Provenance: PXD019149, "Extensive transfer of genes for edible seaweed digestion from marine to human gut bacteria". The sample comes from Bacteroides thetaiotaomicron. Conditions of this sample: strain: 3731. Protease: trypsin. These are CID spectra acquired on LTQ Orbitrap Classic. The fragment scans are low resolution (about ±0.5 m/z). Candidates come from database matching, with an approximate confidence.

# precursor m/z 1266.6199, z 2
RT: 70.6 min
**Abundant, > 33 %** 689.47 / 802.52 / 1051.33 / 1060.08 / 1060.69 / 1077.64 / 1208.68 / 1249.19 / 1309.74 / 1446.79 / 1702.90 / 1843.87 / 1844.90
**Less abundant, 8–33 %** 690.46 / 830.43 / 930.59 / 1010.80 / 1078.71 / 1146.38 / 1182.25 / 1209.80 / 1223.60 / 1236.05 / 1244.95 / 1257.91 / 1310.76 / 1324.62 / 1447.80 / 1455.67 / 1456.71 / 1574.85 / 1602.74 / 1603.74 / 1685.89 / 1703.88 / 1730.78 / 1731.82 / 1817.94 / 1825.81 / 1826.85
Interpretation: IGAGDVTTDQQHTMFQLPFGAAAR
Reliability: 0.99
Molecular formula: C110H170N32O35S | Precursor error: +1.0 ppm | Share of listed intensity explained: 83% | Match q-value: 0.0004 | Protein's organism: Bacteroides thetaiotaomicron | Observed mass: 2531.225 Da
Fragment annotation: {"689.47": "y7", "690.46": "y7 isotope", "802.52": "y8", "830.43": "b9", "930.59": "y9", "1010.80": "y18++", "1060.08": "y19++", "1077.64": "y10", "1078.71": "y10 isotope", "1146.38": "y21++", "1208.68": "y11", "1209.80": "y11 isotope", "1223.60": "b12", "1257.91": "precursor-H2O++", "1309.74": "y12", "1310.76": "y12 isotope", "1324.62": "b13", "1446.79": "y13", "1447.80": "y13 isotope", "1455.67": "b14", "1456.71": "b14 isotope", "1574.85": "y14", "1602.74": "b15", "1603.74": "b15 isotope", "1685.89": "y15-NH3", "1702.90": "y15", "1703.88": "y15 isotope", "1730.78": "b16", "1731.82": "b16 isotope", "1817.94": "y16", "1825.81": "b17-H2O", "1843.87": "b17", "1844.90": "b17 isotope"}